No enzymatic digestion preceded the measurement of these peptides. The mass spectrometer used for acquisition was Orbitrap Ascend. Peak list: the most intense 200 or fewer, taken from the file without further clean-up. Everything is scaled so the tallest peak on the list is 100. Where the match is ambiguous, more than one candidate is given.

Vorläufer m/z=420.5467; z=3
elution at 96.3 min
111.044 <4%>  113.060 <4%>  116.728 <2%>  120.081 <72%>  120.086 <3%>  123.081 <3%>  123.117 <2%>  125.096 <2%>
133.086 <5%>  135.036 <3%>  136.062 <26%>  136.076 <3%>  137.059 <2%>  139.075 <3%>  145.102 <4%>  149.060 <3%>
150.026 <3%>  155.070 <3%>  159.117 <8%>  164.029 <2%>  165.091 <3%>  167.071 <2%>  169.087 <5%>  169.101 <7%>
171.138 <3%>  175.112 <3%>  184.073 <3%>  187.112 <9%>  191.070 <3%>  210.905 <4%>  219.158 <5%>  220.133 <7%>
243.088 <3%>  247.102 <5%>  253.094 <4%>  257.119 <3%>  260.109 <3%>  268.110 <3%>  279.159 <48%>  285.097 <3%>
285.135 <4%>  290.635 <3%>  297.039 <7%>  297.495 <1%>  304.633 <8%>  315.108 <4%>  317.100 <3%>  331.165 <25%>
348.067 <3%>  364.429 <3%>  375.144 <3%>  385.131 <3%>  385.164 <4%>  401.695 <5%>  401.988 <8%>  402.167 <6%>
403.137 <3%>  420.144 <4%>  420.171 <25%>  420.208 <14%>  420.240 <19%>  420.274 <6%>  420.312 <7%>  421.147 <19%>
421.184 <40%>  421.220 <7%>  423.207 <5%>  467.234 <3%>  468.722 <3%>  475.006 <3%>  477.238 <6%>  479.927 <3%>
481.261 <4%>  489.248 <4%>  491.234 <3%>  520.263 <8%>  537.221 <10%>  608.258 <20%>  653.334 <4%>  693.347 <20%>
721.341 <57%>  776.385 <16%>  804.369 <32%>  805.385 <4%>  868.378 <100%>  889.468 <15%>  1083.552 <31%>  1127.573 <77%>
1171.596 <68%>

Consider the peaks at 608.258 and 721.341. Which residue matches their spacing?
The peaks are 113.083 apart, matching leucine or isoleucine (L/I) with residue mass 113.084.

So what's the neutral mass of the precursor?
It comes to 1258.618 Da, via (m/z − 1.00728) × 3.

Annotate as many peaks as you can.
imm F	120.081
b4-H2O++	260.109
b2	285.135
b5++	304.633
b8++	491.234
b4	537.221
b5	608.258
a6	693.347
b6	721.341
b7	868.378

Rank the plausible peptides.
FHDHALM(+15.99)IIF - near certain

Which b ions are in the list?
b2, b4, b5, b6, b7 and b8.

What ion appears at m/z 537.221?
Peak m/z 537.221 -> b4: the first 4 residues (FHDH), charge 1+.

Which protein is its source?
Cytochrome c oxidase subunit 2 (MT-CO2, P00403), residues 23 to 32.